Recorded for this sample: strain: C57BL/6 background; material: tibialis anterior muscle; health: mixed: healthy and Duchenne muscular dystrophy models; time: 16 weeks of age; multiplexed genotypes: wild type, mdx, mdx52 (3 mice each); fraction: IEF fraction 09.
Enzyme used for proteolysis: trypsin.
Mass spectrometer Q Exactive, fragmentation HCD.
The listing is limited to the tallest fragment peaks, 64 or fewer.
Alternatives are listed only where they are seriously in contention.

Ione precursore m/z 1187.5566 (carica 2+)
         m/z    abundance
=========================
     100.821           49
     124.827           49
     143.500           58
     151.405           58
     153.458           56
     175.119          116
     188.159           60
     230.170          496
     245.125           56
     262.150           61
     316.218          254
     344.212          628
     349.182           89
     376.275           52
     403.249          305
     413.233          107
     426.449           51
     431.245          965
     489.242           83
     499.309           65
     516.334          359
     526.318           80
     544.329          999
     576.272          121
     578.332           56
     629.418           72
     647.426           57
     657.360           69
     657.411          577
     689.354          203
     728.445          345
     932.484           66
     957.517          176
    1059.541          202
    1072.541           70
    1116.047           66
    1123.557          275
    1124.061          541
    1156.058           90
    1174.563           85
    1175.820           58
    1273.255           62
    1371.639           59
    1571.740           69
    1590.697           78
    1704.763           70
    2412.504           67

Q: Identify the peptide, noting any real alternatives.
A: (tmt)-NSLLAGGDDDTM(ox)SVISGM(ox)SSR
Confidence in the match: 99%
Close rivals: none in contention

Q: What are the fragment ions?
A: {"b3": 544.329, "b2": 431.245, "b1": 344.212, "b4": 657.411, "cleaved tag": 230.170, "a3": 516.334, "b5": 728.445, "a2": 403.249, "a1": 316.218, "y7-CH4SO": 689.354, "b8": 957.517, "y6-CH4SO": 576.272, "y1": 175.119, "b2-H2O": 413.233, "y3": 349.182, "y5-CH4SO": 489.242, "b3-H2O": 526.318, "a4": 629.418, "b9": 1072.541, "y2": 262.150, "y2-NH3": 245.125}

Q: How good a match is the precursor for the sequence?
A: That is an error of -0.2 ppm, since the calculated m/z is 1187.5568.

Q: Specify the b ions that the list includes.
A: b1, b2, b3, b4, b5, b8 and b9.